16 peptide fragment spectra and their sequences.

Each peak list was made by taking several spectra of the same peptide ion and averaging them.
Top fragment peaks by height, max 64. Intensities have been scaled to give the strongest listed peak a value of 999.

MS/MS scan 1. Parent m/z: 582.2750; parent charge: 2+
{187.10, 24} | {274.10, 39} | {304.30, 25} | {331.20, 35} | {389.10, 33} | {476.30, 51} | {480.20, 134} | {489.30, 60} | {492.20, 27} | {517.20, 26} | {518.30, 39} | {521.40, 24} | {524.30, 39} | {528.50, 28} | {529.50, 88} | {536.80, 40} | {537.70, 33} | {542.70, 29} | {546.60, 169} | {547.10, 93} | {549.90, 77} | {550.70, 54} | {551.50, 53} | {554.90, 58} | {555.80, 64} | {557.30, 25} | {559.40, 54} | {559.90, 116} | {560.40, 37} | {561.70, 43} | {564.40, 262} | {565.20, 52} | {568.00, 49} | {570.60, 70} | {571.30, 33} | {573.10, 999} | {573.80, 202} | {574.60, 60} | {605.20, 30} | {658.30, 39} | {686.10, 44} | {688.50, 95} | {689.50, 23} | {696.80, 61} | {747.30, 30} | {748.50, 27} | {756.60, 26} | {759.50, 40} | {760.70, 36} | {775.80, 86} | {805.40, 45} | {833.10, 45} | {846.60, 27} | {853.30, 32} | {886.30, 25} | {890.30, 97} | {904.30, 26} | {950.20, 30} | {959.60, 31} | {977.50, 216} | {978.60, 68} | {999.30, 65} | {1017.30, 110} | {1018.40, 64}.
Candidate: DASDSEDLAIK
P(correct): 99%
Taxon: Schizosaccharomyces pombe
Fragment ions:
331.20  y(3)
559.40  y(5)
688.50  y(6)
890.30  y(8)
977.50  y(9)
187.10  b(2)
274.10  b(3)
389.10  b(4)
476.30  b(5)
605.20  b(6)
904.30  b(9)
1017.30  b(10)
959.60  y(9)-H2O
480.20  y(9)-H2O++
886.30  b(9)-H2O
573.10  prec-H2O++
689.50  y(6) M+1
978.60  y(9) M+1
1018.40  b(10) M+1

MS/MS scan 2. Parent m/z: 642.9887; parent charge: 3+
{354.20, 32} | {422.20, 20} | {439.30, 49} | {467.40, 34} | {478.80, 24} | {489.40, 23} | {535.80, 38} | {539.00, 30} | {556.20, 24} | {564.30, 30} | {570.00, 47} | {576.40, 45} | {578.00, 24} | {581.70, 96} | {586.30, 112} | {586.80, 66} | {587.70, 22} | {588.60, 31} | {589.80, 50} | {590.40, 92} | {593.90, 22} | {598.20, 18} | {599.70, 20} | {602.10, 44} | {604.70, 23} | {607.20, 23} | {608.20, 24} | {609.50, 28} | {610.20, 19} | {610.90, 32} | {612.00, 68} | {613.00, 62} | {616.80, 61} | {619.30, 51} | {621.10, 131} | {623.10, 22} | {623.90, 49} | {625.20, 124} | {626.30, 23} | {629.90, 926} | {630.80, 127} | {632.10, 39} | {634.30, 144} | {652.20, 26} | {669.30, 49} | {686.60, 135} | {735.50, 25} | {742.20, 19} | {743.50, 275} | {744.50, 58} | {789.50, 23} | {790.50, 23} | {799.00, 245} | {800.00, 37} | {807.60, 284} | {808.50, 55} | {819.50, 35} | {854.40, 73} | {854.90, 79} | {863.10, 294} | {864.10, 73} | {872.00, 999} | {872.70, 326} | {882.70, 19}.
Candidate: AIEQNISTNHTNDSAALK
P(correct): 99%
Taxon: Schizosaccharomyces pombe
Fragment ions:
489.40  y(5)
819.50  y(8)
629.90  y(12)++
686.60  y(13)++
743.50  y(14)++
807.60  y(15)++
872.00  y(16)++
581.70  y(16)+++
556.20  b(5)
669.30  b(6)
799.00  b(15)++
863.10  y(16)-H2O++
586.30  y(11)++ or y(6)-H2O

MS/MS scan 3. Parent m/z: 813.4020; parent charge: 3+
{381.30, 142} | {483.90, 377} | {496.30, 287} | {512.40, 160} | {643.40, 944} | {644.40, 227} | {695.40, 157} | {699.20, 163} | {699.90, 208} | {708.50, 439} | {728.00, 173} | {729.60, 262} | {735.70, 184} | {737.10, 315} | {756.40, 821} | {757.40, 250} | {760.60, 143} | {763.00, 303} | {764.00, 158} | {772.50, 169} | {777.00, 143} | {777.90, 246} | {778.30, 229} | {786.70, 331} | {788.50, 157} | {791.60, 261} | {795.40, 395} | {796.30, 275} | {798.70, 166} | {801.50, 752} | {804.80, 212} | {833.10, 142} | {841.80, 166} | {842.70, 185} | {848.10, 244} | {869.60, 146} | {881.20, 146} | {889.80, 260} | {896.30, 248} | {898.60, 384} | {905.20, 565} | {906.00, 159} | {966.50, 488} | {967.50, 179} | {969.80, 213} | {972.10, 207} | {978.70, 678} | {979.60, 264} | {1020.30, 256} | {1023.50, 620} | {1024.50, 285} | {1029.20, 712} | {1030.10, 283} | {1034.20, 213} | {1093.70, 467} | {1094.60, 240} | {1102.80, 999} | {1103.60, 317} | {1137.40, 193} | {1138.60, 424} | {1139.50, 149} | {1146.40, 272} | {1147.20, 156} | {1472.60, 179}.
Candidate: FSFTFNGLKEEDGPILFDFSK
P(correct): 99%
Taxon: Schizosaccharomyces pombe
Fragment ions:
381.30  y(3)
496.30  y(4)
643.40  y(5)
756.40  y(6)
869.60  y(7)
966.50  y(8)
483.90  y(8)++
1023.50  y(9)
512.40  y(9)++
1138.60  y(10)
763.00  y(13)++
848.10  y(15)++
905.20  y(16)++
978.70  y(17)++
1029.20  y(18)++
1102.80  y(19)++
735.70  y(19)+++
801.50  b(7)
708.50  b(12)++
1472.60  b(13)
737.10  b(13)++
841.80  b(15)++
898.60  b(16)++
972.10  b(17)++
728.00  b(13)-H2O++
833.10  b(15)-H2O++
699.20  y(12)++ or b(12)-H2O++
1146.40  y(20)++ or b(20)++
644.40  y(5) M+1
757.40  y(6) M+1
967.50  y(8) M+1
1139.50  y(10) M+1

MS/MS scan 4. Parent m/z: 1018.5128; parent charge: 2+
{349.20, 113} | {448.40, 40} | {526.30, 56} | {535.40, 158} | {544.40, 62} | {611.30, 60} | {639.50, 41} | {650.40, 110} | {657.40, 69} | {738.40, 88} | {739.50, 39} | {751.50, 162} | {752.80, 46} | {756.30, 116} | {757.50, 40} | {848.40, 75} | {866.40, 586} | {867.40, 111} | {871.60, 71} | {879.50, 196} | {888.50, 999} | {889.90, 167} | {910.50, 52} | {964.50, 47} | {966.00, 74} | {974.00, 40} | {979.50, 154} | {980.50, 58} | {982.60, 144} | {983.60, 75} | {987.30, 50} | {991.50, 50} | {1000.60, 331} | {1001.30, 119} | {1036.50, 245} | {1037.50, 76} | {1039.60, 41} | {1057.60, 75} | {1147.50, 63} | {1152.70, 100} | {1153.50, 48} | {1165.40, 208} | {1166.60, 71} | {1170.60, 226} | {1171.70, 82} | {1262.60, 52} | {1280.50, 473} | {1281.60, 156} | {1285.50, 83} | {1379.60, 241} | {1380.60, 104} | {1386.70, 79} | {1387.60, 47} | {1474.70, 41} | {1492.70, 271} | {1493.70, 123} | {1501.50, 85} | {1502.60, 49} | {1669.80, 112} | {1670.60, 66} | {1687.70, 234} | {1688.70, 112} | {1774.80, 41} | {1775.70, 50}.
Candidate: FLPSVLVDEGIDTDSVSSR
P(correct): 99%
Taxon: Schizosaccharomyces pombe
Fragment ions:
349.20  y(3)
448.40  y(4)
535.40  y(5)
650.40  y(6)
751.50  y(7)
866.40  y(8)
979.50  y(9)
1036.50  y(10)
1165.40  y(11)
1280.50  y(12)
1379.60  y(13)
1492.70  y(14)
1775.70  y(17)
888.50  y(17)++
544.40  b(5)
657.40  b(6)
756.30  b(7)
871.60  b(8)
1000.60  b(9)
1057.60  b(10)
1170.60  b(11)
1285.50  b(12)
1386.70  b(13)
1687.70  b(16)
1774.80  b(17)
848.40  y(8)-H2O
1147.50  y(11)-H2O
1262.60  y(12)-H2O
1474.70  y(14)-H2O
879.50  y(17)-H2O++
526.30  b(5)-H2O
639.50  b(6)-H2O
738.40  b(7)-H2O
982.60  b(9)-H2O
1039.60  b(10)-H2O
1152.70  b(11)-H2O
1669.80  b(16)-H2O
739.50  b(7)-H2O M+1
867.40  y(8) M+1
980.50  y(9) M+1
983.60  b(9)-H2O M+1
1037.50  y(10) M+1
1153.50  b(11)-H2O M+1
1166.60  y(11) M+1
1171.70  b(11) M+1
1281.60  y(12) M+1
1380.60  y(13) M+1
1387.60  b(13) M+1
1493.70  y(14) M+1
1688.70  b(16) M+1

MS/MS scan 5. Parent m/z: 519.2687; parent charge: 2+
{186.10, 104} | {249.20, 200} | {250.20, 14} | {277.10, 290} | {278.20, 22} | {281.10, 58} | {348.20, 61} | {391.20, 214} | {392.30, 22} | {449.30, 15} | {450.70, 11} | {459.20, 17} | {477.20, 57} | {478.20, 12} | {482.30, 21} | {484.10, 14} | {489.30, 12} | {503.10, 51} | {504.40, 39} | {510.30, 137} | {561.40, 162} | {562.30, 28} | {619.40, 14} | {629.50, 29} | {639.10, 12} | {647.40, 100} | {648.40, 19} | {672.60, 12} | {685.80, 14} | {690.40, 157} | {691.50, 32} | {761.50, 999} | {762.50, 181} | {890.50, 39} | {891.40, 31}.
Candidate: FEAEGLPFK
P(correct): 99%
Taxon: Schizosaccharomyces pombe
Fragment ions:
391.20  y(3)
504.40  y(4)
561.40  y(5)
281.10  y(5)++
690.40  y(6)
761.50  y(7)
890.50  y(8)
277.10  b(2)
348.20  b(3)
477.20  b(4)
647.40  b(6)
459.20  b(4)-H2O
249.20  a(2)
510.30  prec-H2O++
392.30  y(3) M+1
478.20  b(4) M+1
562.30  y(5) M+1
648.40  b(6) M+1
691.50  y(6) M+1
762.50  y(7) M+1

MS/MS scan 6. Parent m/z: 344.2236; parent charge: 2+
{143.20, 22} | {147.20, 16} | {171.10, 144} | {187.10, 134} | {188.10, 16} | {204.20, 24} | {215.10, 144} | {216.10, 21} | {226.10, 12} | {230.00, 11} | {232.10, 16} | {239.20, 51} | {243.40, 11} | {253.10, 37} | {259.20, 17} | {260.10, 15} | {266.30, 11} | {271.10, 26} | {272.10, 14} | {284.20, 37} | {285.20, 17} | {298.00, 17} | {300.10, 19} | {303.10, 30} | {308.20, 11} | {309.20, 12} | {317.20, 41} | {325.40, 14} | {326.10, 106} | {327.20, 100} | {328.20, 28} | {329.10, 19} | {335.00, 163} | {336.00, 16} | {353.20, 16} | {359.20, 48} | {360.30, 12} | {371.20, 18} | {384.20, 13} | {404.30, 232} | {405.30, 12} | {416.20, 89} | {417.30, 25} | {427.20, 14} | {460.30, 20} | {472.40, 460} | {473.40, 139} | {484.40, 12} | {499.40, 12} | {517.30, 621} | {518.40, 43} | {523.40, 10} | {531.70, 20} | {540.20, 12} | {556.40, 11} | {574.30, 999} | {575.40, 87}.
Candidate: IGLSLGK
P(correct): 99%
Taxon: Schizosaccharomyces pombe
Fragment ions:
204.20  y(2)
317.20  y(3)
404.30  y(4)
517.30  y(5)
574.30  y(6)
171.10  b(2)
284.20  b(3)
187.10  y(2)-NH3
143.20  a(2)
335.00  prec-H2O++
405.30  y(4) M+1
518.40  y(5) M+1
575.40  y(6) M+1

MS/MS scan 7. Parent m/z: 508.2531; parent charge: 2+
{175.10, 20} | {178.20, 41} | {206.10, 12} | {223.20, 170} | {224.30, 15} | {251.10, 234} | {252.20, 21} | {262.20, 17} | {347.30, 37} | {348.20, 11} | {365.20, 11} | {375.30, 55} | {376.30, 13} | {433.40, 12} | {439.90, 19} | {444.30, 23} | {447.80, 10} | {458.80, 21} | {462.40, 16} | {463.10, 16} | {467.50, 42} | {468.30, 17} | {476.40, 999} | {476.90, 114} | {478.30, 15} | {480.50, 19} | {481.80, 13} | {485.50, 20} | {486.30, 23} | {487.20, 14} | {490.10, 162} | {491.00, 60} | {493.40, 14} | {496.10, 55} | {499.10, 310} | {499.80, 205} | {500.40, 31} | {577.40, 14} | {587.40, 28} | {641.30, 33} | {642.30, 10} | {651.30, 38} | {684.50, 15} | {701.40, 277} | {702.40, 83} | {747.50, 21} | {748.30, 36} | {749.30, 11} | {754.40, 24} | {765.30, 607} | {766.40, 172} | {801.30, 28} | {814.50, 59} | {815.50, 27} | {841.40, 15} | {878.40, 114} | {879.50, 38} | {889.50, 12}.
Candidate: HINM[Oxidation]EISR
P(correct): 99%
Taxon: Schizosaccharomyces pombe
Fragment ions:
175.10  y(1)
375.30  y(3)
651.30  y(5)
765.30  y(6)
878.40  y(7)
251.10  b(2)
641.30  b(5)
754.40  b(6)
841.40  b(7)
486.30  y(4)-H2O
748.30  y(6)-NH3
347.30  b(3)-H2O
223.20  a(2)
499.10  prec-H2O++
376.30  y(3) M+1
642.30  b(5) M+1
749.30  y(6)-NH3 M+1
766.40  y(6) M+1
879.50  y(7) M+1

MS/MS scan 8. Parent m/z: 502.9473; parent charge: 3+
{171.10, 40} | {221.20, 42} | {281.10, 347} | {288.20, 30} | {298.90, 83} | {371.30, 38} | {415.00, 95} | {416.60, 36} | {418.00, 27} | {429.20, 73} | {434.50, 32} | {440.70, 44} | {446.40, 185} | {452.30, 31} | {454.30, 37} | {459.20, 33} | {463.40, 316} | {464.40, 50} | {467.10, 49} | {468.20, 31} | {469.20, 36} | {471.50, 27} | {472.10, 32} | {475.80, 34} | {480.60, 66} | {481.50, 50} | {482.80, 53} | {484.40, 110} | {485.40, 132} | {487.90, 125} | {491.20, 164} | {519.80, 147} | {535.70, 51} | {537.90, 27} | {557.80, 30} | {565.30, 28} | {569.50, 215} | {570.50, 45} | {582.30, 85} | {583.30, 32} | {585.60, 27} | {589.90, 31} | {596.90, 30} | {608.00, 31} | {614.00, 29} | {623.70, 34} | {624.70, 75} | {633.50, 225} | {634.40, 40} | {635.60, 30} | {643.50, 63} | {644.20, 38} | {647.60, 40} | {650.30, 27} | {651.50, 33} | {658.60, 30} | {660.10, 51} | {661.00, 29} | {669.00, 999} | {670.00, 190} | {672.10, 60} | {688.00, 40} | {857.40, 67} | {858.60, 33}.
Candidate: GLAQVLSEHAPASVK
P(correct): 99%
Taxon: Schizosaccharomyces pombe
Fragment ions:
463.40  y(9)++
519.80  y(10)++
569.50  y(11)++
633.50  y(12)++
669.00  y(13)++
446.40  y(13)+++
171.10  b(2)
469.20  b(5)
582.30  b(6)
484.40  y(5)-NH3 or y(14)+++
583.30  b(6) M+1

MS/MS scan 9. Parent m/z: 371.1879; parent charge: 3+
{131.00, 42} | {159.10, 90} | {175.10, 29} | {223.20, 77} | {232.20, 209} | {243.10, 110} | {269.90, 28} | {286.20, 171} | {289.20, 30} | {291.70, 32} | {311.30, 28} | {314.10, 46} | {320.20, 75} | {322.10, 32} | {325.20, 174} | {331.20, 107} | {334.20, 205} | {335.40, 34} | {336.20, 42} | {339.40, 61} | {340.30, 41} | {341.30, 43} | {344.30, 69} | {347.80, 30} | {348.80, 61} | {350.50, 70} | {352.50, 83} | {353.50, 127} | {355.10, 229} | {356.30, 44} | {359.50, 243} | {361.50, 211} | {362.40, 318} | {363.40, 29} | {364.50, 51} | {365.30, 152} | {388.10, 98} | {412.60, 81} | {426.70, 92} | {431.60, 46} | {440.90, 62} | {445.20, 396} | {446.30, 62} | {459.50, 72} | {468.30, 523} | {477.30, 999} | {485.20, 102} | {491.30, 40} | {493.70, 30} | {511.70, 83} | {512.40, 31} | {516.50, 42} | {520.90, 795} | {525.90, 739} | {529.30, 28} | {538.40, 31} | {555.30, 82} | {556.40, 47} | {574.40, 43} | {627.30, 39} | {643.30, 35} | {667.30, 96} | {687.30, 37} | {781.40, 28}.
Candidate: ASEHLEGGVGR
P(correct): 99%
Taxon: Schizosaccharomyces pombe
Fragment ions:
175.10  y(1)
232.20  y(2)
331.20  y(3)
388.10  y(4)
445.20  y(5)
223.20  y(5)++
574.40  y(6)
687.30  y(7)
344.30  y(7)++
412.60  y(8)++
477.30  y(9)++
520.90  y(10)++
159.10  b(2)
538.40  b(5)
667.30  b(6)
334.20  b(6)++
362.40  b(7)++
781.40  b(8)
440.90  b(9)++
468.30  y(9)-H2O++
511.70  y(10)-H2O++
325.20  b(6)-H2O++
365.30  prec-H2O+++
446.30  y(5) M+1

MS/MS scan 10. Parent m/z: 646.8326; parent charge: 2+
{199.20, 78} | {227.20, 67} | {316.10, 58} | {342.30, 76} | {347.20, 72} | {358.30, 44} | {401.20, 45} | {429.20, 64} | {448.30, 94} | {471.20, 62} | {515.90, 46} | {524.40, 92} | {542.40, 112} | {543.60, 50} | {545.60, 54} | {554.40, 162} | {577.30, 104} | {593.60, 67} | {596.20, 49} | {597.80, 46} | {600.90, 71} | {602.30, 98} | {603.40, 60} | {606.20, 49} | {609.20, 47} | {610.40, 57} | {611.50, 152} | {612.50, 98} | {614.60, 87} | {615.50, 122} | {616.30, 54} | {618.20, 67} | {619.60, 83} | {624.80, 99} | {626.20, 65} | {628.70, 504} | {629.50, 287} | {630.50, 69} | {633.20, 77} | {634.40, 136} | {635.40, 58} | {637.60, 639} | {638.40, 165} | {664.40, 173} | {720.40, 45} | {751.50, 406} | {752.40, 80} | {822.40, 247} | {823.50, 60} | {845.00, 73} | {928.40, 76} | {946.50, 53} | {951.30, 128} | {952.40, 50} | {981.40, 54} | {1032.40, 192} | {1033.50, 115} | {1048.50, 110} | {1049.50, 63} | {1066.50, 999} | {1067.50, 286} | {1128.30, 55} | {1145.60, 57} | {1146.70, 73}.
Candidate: IIDEASSETSIK
P(correct): 99%
Taxon: Schizosaccharomyces pombe
Fragment ions:
347.20  y(3)
448.30  y(4)
577.30  y(5)
664.40  y(6)
751.50  y(7)
822.40  y(8)
1066.50  y(10)
227.20  b(2)
342.30  b(3)
471.20  b(4)
542.40  b(5)
946.50  b(9)
1033.50  b(10)
1146.70  b(11)
1048.50  y(10)-H2O
524.40  b(5)-H2O
928.40  b(9)-H2O
199.20  a(2)
637.60  prec-H2O++
543.60  b(5) M+1
752.40  y(7) M+1
823.50  y(8) M+1
1067.50  y(10) M+1

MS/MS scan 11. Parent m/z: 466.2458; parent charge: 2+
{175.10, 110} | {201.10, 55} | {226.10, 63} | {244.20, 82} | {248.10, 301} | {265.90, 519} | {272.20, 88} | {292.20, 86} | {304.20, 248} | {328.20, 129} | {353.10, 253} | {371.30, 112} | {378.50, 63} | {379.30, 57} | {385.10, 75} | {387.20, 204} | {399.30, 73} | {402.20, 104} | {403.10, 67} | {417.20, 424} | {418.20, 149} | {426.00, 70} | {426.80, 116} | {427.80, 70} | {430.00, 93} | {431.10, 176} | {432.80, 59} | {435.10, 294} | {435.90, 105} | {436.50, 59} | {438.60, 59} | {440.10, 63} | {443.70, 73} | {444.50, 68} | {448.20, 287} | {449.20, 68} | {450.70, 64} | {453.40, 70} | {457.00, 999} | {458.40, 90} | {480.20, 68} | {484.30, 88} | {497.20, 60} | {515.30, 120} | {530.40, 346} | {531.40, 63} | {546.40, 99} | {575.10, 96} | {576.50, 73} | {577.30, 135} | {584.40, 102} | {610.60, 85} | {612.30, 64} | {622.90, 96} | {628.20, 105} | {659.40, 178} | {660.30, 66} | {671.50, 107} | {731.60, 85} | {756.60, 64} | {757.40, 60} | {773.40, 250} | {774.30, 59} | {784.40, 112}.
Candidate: GTNELLER
P(correct): 99%
Taxon: Schizosaccharomyces pombe
Fragment ions:
175.10  y(1)
304.20  y(2)
417.20  y(3)
530.40  y(4)
265.90  y(4)++
659.40  y(5)
773.40  y(6)
387.20  y(6)++
402.20  b(4)
515.30  b(5)
757.40  b(7)
399.30  y(3)-H2O
385.10  b(4)-NH3
497.20  b(5)-H2O
457.00  prec-H2O++
418.20  y(3) M+1
531.40  y(4) M+1
660.30  y(5) M+1
774.30  y(6) M+1

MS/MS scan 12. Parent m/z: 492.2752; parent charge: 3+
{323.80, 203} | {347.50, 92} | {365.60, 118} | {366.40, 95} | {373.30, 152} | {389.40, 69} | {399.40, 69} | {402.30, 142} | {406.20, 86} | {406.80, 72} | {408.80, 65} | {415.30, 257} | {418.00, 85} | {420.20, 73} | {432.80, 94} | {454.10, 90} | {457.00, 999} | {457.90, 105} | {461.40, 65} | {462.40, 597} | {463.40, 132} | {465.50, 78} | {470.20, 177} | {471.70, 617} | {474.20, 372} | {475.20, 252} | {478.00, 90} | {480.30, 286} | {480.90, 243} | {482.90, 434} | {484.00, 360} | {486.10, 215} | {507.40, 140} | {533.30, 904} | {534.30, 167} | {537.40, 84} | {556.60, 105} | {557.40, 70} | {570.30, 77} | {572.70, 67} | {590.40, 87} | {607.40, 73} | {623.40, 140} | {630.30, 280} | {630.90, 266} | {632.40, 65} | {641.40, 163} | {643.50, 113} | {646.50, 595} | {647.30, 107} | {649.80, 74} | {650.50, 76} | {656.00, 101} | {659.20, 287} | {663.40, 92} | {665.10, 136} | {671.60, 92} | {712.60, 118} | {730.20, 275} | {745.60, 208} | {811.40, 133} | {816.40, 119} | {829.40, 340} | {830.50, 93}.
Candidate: ASATASGIAVLADSIK
P(correct): 99%
Taxon: Schizosaccharomyces pombe
Fragment ions:
462.40  y(4)
533.30  y(5)
646.50  y(6)
745.60  y(7)
816.40  y(8)
408.80  y(8)++
465.50  y(9)++
537.40  y(11)++
623.40  y(13)++
402.30  b(5)
829.40  b(10)
415.30  b(10)++
471.70  b(11)++
507.40  b(12)++
665.10  b(15)++
659.20  y(14)++ or b(8)
463.40  y(4) M+1
534.30  y(5) M+1
830.50  b(10) M+1

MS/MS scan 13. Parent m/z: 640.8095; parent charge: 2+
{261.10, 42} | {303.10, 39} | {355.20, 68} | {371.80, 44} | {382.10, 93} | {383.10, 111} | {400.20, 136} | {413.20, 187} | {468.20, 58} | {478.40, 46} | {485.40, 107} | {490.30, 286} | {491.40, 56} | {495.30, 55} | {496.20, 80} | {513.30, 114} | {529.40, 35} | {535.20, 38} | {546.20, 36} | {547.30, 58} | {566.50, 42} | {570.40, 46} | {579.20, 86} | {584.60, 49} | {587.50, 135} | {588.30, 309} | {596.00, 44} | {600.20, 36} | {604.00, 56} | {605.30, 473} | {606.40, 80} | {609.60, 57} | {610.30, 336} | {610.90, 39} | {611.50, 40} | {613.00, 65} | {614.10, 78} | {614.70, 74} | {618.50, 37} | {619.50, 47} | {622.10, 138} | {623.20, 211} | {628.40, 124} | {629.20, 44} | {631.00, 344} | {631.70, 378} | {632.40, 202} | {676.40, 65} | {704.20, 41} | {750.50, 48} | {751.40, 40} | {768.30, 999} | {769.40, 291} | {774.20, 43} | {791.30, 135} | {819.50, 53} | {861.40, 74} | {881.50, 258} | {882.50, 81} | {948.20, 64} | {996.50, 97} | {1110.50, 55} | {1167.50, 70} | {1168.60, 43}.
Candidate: IGNDIYDTQNK
P(correct): 99%
Taxon: Schizosaccharomyces pombe
Fragment ions:
261.10  y(2)
490.30  y(4)
605.30  y(5)
768.30  y(6)
881.50  y(7)
996.50  y(8)
1110.50  y(9)
1167.50  y(10)
400.20  b(4)
513.30  b(5)
676.40  b(6)
791.30  b(7)
588.30  y(5)-NH3
382.10  b(4)-H2O
383.10  b(4)-NH3
495.30  b(5)-H2O
496.20  b(5)-NH3
631.70  prec-H2O++
491.40  y(4) M+1
606.40  y(5) M+1
769.40  y(6) M+1
882.50  y(7) M+1
1168.60  y(10) M+1

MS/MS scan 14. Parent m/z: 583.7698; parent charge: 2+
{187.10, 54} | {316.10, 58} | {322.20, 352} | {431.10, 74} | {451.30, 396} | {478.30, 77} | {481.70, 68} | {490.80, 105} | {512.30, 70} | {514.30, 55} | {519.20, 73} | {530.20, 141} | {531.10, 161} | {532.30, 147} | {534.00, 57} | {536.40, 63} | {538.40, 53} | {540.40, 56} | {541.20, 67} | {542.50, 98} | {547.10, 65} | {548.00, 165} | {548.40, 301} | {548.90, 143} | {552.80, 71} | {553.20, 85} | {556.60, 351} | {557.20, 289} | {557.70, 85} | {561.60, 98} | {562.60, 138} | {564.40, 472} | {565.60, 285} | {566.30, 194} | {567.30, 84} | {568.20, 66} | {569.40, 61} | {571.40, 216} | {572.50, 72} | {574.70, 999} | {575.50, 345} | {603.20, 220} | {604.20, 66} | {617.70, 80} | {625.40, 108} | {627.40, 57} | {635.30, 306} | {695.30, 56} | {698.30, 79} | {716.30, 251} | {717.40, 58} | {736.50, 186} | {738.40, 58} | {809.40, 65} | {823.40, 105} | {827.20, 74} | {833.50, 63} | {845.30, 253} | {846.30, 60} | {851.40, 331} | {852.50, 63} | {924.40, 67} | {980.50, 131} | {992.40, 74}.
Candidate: DAEDTALEFR
P(correct): 99%
Taxon: Schizosaccharomyces pombe
Fragment ions:
322.20  y(2)
451.30  y(3)
564.40  y(4)
635.30  y(5)
736.50  y(6)
851.40  y(7)
980.50  y(8)
490.80  y(8)++
187.10  b(2)
316.10  b(3)
431.10  b(4)
603.20  b(6)
716.30  b(7)
845.30  b(8)
992.40  b(9)
833.50  y(7)-H2O
514.30  b(5)-H2O
698.30  b(7)-H2O
574.70  prec-H2O++
604.20  b(6) M+1
717.40  b(7) M+1
846.30  b(8) M+1
852.50  y(7) M+1

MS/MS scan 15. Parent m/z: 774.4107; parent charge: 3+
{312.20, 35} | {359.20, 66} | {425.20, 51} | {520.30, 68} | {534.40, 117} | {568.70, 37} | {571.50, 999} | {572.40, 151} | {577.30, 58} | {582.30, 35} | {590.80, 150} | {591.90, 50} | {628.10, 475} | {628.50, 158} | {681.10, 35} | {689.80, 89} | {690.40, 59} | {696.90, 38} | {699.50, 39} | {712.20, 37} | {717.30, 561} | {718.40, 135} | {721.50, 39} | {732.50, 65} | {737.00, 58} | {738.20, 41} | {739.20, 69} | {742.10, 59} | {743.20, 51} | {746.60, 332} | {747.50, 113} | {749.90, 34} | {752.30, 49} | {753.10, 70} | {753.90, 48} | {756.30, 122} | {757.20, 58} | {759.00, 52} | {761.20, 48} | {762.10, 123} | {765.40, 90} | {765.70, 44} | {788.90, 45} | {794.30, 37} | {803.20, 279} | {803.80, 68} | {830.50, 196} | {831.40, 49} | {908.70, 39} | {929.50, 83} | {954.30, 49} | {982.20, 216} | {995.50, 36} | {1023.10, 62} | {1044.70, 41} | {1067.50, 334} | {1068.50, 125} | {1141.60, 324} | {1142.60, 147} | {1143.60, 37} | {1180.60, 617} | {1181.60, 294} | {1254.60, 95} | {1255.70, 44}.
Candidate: FEEAINHLLLPDVLPNFPDK
P(correct): 99%
Taxon: Schizosaccharomyces pombe
Fragment ions:
359.20  y(3)
717.30  y(6)
830.50  y(7)
929.50  y(8)
1141.60  y(10)
571.50  y(10)++
1254.60  y(11)
628.10  y(11)++
1023.10  y(18)++
954.30  b(8)
1067.50  b(9)
534.40  b(9)++
1180.60  b(10)
590.80  b(10)++
696.90  b(12)++
746.60  b(13)++
803.20  b(14)++
908.70  b(16)++
982.20  b(17)++
718.40  y(6) M+1
831.40  y(7) M+1
1068.50  b(9) M+1
1142.60  y(10) M+1
1181.60  b(10) M+1
1255.70  y(11) M+1

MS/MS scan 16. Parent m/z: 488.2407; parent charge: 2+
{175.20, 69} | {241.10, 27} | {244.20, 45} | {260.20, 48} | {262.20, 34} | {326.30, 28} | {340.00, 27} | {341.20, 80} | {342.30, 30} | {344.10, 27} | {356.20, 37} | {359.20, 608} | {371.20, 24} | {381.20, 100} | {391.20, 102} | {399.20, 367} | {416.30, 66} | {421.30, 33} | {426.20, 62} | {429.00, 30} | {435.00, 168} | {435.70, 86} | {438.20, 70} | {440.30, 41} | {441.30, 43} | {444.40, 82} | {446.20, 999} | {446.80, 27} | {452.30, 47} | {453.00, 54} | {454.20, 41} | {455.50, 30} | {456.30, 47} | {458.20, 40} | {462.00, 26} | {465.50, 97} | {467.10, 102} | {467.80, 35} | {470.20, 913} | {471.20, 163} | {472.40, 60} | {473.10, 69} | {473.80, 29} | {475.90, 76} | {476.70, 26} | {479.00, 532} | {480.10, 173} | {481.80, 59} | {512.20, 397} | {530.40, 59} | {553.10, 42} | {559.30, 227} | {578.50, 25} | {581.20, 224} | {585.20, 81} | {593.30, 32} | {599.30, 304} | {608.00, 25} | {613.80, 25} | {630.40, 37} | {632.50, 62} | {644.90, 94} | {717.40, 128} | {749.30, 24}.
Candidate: EESALSPSR
P(correct): 99%
Taxon: Schizosaccharomyces pombe
Fragment ions:
175.20  y(1)
262.20  y(2)
359.20  y(3)
446.20  y(4)
559.30  y(5)
630.40  y(6)
717.40  y(7)
244.20  y(2)-H2O
341.20  y(3)-H2O
241.10  b(2)-H2O
399.20  b(4)-H2O
512.20  b(5)-H2O
599.30  b(6)-H2O
479.00  prec-H2O++

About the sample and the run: Sampled organism(s): Schizosaccharomyces pombe. Dissociation method: CID. MS2 resolution: low (0.5 m/z tolerance).